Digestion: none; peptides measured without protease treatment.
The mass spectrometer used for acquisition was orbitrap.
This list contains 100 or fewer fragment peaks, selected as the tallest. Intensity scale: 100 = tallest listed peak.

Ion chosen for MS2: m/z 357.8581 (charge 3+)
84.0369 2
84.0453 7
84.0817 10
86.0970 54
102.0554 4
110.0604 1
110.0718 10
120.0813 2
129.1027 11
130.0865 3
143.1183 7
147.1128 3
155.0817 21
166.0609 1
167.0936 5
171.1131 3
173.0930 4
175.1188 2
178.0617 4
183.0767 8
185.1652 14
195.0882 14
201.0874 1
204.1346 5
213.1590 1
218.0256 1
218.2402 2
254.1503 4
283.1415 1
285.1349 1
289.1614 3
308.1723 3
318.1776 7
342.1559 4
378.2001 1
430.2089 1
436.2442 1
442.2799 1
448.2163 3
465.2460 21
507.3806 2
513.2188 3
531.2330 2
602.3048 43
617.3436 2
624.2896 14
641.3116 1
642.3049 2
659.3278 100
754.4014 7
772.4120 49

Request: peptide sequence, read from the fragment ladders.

Precursor m/z = 357.8581, charge = 3+, neutral mass = 1070.552 Da.

Stepping through the y ions from the C-terminus, beginning from water plus a proton (19.018):
y1 147.1128: +128.0950 = K
y2 204.1346: +57.0218 = G
y3 318.1776: +114.0430 = N
y4 465.2460: +147.0684 = F
y5 602.3048: +137.0588 = H
y6 659.3278: +57.0230 = G
y7 772.4120: +113.0842 = L/I
Delta (MH+ - last y): 299.15 = possibly L/I + W

Putting the steps together: <gap 299.15>LGHFNGK. This is not a full sequence. Mass does not tell L from I, so L stands for either.

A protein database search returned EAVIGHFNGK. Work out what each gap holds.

299.15 = EAV (calculated 299.148)
Calculated mass 1070.551 Da; observed 1070.552 Da.

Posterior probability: 0.99
Peaks accounted for: 147.11 is y1 | 204.13 is y2 | 318.18 is y3 | 465.25 is y4 | 602.30 is y5 | 659.33 is y6 | 772.41 is y7 | 436.24 is y8 2+ | 201.09 is b2 | 129.10 is y1-H2O | 130.09 is y1-NH3 | 448.22 is y4-NH3 | 642.30 is y6-NH3 | 378.20 is y7-NH3 2+ | 183.08 is b2-H2O | 102.06 is a1 | 173.09 is a2 | 143.12 is internal AV-CO | 167.09 is internal GH-CO | 171.11 is internal AV | 185.17 is internal VI-CO | 195.09 is internal GH | 213.16 is internal VI | 285.13 is internal HF | 308.17 is internal IGH | 342.16 is internal GHF | 84.05 is E-H2O immonium | 84.08 is K-NH3 immonium | 86.10 is L/I immonium | 110.07 is H immonium | 120.08 is F immonium